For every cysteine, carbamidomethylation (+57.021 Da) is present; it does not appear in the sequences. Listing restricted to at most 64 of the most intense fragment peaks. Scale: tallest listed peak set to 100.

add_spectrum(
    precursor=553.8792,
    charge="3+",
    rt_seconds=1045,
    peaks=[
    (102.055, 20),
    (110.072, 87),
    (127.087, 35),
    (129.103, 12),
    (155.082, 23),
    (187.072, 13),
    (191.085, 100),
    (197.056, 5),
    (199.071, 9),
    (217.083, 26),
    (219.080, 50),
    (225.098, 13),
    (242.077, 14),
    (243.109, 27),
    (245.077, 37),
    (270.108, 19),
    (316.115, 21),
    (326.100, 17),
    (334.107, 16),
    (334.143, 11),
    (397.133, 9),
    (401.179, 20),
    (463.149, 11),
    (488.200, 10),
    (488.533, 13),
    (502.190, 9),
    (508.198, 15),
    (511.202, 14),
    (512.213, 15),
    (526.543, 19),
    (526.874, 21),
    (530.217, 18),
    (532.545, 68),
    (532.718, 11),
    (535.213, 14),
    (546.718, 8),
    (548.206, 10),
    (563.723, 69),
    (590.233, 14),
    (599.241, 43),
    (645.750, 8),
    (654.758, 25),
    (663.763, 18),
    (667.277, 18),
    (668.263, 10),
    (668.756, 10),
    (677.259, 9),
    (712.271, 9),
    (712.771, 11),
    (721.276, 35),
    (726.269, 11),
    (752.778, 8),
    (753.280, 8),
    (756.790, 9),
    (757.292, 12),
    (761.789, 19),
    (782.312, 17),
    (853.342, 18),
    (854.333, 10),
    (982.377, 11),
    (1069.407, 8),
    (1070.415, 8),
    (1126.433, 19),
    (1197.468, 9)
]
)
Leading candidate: M(ox)ADEAGSEADHEGTHS
Estimated confidence: 99%
Close rivals: none found
Modified residues: oxidation on M1
Calculated mass: 1658.6115 Da
Matched intensity: 76%
Bonds covered: 13 of 15
Observed mass: 1658.616 Da
Residues whose order the peaks leave open: G13-T14, H15-S16
Annotated peaks: imm(E) 102.06 | imm(H) 110.07 | b2-CH4SO 155.08 | int AD 187.07 | a2 191.09 | int SE-H2O 199.07 | int SE 217.08 | b2 219.08 | y2-H2O 225.10 | y2 243.11 | int DE 245.08 | b3-CH4SO 270.11 | int ADE 316.12 | b3 334.11 | y6(2+) 334.14 | y4 401.18 | b4 463.15 | y5-H2O 512.21 | y5 530.22 | precursor-CH4SO(3+) 532.55 | y10(2+) 535.21 | precursor-NH3(3+) 548.21 | y11(2+) 563.72 | y12-H2O(2+) 590.23 | y12(2+) 599.24 | y13-H2O(2+) 654.76 | y13(2+) 663.76 | y6 667.28 | y14-H2O(2+) 712.27 | y14-H2O(2+) iso1 712.77 | y14(2+) 721.28 | y15(2+) 756.79 | y15(2+) iso1 757.29 | y7 782.31 | y8 853.34 | y9 982.38 | y10 1069.41 | y10 iso1 1070.42 | y11 1126.43 | y12 1197.47

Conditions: Sample organism: Homo sapiens. Ions fragmented via HCD.